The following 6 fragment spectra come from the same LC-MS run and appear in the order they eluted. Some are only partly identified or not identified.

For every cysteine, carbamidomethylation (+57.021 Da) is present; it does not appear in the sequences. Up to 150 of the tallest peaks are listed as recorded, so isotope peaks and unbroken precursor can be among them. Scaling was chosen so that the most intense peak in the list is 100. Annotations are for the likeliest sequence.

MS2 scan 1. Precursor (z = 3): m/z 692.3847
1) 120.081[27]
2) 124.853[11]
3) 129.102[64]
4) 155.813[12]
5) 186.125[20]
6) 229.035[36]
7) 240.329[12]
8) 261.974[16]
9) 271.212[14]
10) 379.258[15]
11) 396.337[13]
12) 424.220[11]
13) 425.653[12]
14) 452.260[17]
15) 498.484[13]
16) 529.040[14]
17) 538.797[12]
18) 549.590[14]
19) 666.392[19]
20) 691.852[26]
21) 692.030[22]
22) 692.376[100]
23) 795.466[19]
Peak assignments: 129.10 = y1-H2O, 186.13 = b2, 271.21 = a3, 452.26 = y4, 666.39 = y6, 795.47 = b8
Best hit: KGLPQTAVCNLNITLPAHK 0.60

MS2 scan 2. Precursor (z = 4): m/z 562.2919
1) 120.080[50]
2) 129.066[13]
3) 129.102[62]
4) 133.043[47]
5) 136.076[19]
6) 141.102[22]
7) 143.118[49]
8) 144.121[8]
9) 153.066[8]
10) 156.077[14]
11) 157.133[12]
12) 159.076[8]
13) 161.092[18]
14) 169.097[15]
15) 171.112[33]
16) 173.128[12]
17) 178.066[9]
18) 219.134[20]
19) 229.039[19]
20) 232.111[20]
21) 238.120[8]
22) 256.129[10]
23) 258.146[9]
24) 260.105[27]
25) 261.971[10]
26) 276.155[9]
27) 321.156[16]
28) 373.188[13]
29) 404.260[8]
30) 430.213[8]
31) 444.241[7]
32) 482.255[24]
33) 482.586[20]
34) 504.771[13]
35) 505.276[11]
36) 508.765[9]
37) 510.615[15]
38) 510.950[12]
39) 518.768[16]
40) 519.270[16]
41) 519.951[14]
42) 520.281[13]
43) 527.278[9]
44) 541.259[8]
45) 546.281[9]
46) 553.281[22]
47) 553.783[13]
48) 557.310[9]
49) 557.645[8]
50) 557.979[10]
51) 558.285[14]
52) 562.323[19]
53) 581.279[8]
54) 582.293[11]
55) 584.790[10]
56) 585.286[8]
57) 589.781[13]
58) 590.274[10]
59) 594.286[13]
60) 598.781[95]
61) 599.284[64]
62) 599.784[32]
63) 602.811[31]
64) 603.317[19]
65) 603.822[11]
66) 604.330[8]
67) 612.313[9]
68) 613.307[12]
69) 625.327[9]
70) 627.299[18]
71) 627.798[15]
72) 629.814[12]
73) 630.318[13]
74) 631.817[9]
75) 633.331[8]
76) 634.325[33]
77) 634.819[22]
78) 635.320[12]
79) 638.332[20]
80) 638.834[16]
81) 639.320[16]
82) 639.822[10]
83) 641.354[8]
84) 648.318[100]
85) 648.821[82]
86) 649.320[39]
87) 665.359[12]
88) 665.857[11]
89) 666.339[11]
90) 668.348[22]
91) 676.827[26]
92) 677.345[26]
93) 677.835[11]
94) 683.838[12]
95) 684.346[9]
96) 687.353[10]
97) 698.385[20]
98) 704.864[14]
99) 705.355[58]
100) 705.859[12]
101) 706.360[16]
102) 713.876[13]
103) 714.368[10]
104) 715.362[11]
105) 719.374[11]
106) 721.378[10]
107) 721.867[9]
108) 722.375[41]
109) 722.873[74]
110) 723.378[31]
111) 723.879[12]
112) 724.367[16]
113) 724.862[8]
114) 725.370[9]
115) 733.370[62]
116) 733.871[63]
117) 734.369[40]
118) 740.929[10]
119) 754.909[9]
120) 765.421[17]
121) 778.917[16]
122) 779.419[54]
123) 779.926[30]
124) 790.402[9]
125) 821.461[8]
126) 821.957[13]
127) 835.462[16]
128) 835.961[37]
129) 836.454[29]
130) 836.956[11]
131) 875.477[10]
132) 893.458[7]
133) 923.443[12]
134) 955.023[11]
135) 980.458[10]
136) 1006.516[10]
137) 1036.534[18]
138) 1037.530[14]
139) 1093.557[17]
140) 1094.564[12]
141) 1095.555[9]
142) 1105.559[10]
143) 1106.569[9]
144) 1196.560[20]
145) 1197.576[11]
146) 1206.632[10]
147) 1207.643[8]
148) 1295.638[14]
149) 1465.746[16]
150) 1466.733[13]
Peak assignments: 120.08 = imm. F, 136.08 = imm. Y, 256.13 = y4(2+), 444.24 = b4, 541.26 = b5-NH3, 558.29 = b5, 594.29 = y11(2+), 629.81 = y12(2+), 630.32 = y12(2+) iso1, 677.35 = y13-H2O(2+), 687.35 = b6-H2O, 705.36 = b6, 706.36 = b6 iso1, 714.37 = b20(3+), 721.87 = y14(2+)
Best hit: KTVDNFVALATGEKGFGYKNS 0.90
Theoretical neutral mass: 2245.1379 Da
Explained intensity: 10%
Residues the ladder does not order: K1-D4, A8-L9, T11-G17, Y18-N20

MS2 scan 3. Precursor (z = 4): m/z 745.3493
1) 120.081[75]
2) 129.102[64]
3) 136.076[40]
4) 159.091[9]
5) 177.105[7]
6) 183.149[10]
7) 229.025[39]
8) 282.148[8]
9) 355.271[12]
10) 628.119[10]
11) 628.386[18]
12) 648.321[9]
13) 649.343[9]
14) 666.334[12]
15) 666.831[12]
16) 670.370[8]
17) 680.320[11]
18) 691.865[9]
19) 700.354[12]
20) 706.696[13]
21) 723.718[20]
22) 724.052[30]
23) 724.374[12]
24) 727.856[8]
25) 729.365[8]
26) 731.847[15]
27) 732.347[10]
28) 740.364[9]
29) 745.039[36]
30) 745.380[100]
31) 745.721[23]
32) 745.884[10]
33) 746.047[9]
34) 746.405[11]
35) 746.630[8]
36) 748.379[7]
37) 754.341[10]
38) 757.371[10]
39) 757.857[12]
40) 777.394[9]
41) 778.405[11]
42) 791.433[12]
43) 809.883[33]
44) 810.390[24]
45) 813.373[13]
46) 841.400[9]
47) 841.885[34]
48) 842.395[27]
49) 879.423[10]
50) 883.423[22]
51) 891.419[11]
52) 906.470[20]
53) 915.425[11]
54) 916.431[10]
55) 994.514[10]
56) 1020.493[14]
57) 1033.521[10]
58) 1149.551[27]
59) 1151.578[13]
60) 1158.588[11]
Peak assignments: 120.08 = imm. F, 136.08 = imm. Y, 159.09 = imm. W, 355.27 = b3, 628.39 = b5, 731.85 = y13(2+), 732.35 = y13(2+) iso1, 791.43 = b6, 809.88 = y15-CH4SO(2+), 810.39 = y15-CH4SO(2+) iso1, 813.37 = y14(2+), 841.89 = y15(2+), 883.42 = y16-CH4SO(2+), 906.47 = b7, 915.43 = y16(2+), 1149.55 = b9
Best hit: KLISWYDNEFGYSNRVVDLM[Oxidation]AHM[Oxidation]AS 0.90
Theoretical neutral mass: 2977.3739 Da
Explained intensity: 35%
Residues the ladder does not order: K1-I3, S4-W5, N8-E9, S13-S25

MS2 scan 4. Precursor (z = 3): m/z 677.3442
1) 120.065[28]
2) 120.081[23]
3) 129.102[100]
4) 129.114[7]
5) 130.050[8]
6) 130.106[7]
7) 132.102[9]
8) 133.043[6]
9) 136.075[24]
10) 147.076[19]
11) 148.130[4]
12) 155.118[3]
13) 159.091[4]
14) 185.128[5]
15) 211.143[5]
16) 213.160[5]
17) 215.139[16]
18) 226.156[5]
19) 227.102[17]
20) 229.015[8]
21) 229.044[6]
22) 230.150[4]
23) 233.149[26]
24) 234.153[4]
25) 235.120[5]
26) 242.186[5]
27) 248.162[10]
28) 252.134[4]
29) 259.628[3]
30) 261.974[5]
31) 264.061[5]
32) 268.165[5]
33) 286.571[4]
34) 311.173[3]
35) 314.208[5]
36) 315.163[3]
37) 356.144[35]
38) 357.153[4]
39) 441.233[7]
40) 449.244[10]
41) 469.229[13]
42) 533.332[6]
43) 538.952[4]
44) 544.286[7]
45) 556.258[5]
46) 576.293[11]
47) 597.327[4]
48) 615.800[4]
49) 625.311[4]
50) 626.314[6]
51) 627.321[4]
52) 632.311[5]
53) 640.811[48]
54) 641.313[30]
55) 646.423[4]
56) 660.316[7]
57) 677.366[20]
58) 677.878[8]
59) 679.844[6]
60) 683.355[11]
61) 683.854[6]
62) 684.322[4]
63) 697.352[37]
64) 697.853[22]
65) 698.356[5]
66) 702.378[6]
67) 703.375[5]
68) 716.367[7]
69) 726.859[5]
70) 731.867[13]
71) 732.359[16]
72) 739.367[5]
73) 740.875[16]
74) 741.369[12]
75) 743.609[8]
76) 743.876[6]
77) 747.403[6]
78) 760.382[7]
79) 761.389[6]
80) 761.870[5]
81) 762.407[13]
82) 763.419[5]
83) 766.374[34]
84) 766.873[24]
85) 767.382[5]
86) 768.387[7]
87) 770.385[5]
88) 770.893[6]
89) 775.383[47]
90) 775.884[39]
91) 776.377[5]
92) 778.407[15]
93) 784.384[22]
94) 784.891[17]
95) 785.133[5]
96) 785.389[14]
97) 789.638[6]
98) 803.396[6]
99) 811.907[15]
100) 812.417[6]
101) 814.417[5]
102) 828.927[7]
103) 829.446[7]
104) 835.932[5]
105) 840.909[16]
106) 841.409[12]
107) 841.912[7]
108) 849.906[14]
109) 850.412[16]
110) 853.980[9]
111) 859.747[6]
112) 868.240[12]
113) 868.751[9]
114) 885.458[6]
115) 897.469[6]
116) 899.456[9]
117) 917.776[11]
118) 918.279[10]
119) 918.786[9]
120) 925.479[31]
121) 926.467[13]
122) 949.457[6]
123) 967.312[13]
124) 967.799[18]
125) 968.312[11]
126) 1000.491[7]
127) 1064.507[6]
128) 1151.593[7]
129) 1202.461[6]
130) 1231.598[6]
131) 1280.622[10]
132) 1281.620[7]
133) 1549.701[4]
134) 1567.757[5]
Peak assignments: 120.07 = y1, 120.08 = imm. F, 136.08 = imm. Y, 215.14 = y2-H2O, 233.15 = y2, 234.15 = y2 iso1, 314.21 = y3-H2O, 315.16 = b3, 356.14 = int PEE, 469.23 = int PEEI, 556.26 = int PEEIS, 576.29 = b10(2+), 597.33 = b6-H2O, 640.81 = b11(2+), 641.31 = b11(2+) iso1, 697.35 = b12(2+), 697.85 = b12(2+) iso1, 698.36 = b12(2+) iso2, 731.87 = b13-H2O(2+), 732.36 = b13-NH3(2+), 740.88 = b13(2+), 762.41 = b7, 775.38 = b14-H2O(2+), 775.88 = b14-H2O(2+) iso1, 784.38 = b14(2+), 784.89 = b14(2+) iso1, 785.39 = b14(2+) iso2, 840.91 = b15-H2O(2+), 841.41 = b15-H2O(2+) iso1, 841.91 = b15-H2O(2+) iso2, 849.91 = b15(2+), 850.41 = b15(2+) iso1, 899.46 = b16(2+), 925.48 = b8, 1151.59 = b10, 1280.62 = b11, 1281.62 = b11 iso1, 1567.76 = b14
Best hit: KGETKAFYPEEISSMVLT 0.99
Theoretical neutral mass: 2029.0078 Da
Explained intensity: 45%
Residues the ladder does not order: K1-E3, T4-F7, P9-E10

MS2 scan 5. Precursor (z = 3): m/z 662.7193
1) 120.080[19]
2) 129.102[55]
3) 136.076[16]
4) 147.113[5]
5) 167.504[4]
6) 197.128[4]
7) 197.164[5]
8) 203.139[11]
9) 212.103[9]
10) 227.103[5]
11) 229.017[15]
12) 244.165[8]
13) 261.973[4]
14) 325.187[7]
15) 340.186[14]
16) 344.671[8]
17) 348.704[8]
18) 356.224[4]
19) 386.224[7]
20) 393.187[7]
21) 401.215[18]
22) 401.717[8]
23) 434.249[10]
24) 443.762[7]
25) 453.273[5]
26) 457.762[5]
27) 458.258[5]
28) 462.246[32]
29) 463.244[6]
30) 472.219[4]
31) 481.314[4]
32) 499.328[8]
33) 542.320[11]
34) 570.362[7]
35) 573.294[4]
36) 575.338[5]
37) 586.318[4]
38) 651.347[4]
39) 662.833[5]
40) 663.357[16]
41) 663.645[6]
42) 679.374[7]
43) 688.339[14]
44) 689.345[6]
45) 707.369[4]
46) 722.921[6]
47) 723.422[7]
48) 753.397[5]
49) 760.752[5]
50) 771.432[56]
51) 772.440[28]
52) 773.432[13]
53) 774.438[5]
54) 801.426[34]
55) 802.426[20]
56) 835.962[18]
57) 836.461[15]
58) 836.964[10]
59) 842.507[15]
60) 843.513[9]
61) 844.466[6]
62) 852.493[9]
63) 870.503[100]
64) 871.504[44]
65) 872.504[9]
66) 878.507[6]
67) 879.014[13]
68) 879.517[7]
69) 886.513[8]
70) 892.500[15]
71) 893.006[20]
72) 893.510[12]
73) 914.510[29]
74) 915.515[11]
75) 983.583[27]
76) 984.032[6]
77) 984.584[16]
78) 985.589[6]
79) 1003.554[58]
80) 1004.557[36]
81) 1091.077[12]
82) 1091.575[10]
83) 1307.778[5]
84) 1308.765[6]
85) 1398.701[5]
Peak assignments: 203.14 = y2, 212.10 = int PN, 227.10 = int PE, 325.19 = int LPN, 340.19 = y6(2+), 348.70 = b8-H2O(2+), 386.22 = b9(2+), 453.27 = int PELL, 462.25 = int PNIH, 481.31 = b5-H2O, 499.33 = b5, 542.32 = y5, 570.36 = b6, 679.37 = y6, 688.34 = int PNIHPE, 689.35 = int PNIHPE iso1, 722.92 = b15(2+), 723.42 = b15(2+) iso1, 771.43 = b9, 772.44 = b9 iso1, 835.96 = b17(2+), 836.46 = b17(2+) iso1, 836.96 = b17(2+) iso2, 842.51 = a10, 843.51 = a10 iso1, 852.49 = b10-H2O, 870.50 = b10, 871.50 = b10 iso1, 872.50 = b10 iso2, 892.50 = b18(2+), 893.01 = b18(2+) iso1, 893.51 = b18(2+) iso2, 983.58 = b11, 984.58 = b11 iso1, 985.59 = b11 iso2, 1003.55 = y9, 1004.56 = y9 iso1, 1307.78 = b14
Best hit: KGVTIASGGVLPNIHPELLA 0.90
Theoretical neutral mass: 1985.1310 Da
Explained intensity: 59%
Residues the ladder does not order: K1-I5, S7-G9, P12-I14, P16-E17, L19-A20

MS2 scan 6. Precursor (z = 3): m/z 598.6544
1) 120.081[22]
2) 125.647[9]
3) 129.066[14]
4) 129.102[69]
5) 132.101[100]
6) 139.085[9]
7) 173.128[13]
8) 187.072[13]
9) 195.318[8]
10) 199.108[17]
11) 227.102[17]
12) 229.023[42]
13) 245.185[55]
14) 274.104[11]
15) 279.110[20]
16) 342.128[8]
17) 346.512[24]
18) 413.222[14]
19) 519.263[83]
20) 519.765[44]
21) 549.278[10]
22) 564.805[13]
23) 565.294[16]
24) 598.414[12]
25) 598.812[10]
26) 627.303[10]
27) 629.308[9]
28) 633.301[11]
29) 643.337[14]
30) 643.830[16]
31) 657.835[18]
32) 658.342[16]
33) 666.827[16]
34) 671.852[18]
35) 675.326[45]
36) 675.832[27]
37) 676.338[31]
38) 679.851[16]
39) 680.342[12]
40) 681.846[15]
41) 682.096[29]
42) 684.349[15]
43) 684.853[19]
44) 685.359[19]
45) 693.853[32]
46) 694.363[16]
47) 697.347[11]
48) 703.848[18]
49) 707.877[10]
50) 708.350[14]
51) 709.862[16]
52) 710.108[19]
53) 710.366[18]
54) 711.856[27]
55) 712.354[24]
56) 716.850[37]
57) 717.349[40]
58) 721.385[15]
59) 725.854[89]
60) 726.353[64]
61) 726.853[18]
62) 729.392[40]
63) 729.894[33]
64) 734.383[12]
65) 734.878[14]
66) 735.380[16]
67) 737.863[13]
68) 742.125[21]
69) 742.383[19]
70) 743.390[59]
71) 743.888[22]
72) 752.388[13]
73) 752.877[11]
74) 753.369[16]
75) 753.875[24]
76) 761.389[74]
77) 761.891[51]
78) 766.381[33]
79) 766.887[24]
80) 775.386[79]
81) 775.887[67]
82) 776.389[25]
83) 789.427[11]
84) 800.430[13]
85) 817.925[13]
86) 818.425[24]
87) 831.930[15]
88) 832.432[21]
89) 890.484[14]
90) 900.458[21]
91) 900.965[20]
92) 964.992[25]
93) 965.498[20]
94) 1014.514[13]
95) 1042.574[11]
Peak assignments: 120.08 = imm. F, 132.10 = y1, 245.19 = y2, 274.10 = int GDT, 675.33 = b11(2+), 675.83 = b11(2+) iso1, 676.34 = b11(2+) iso2, 697.35 = b6-CH4SO, 716.85 = b12-H2O(2+), 717.35 = b12-H2O(2+) iso1, 725.85 = b12(2+), 726.35 = b12(2+) iso1, 726.85 = b12(2+) iso2, 766.38 = b13-H2O(2+), 766.89 = b13-H2O(2+) iso1, 775.39 = b13(2+), 775.89 = b13(2+) iso1, 776.39 = b13(2+) iso2, 831.93 = b14(2+), 832.43 = b14(2+) iso1
Best hit: KM[Oxidation]DELQLFRGDTVLL 0.90
Theoretical neutral mass: 1792.9393 Da
Explained intensity: 34%
Residues the ladder does not order: K1-D11

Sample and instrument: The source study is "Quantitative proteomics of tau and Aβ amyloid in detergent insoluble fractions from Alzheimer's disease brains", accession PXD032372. Source species: Homo sapiens. Sample conditions: material: frontal cortex; clinical group: Alzheimer's disease. Proteins were cut into peptides with Lys-N. Spectra from Orbitrap Eclipse, fragmentation method HCD.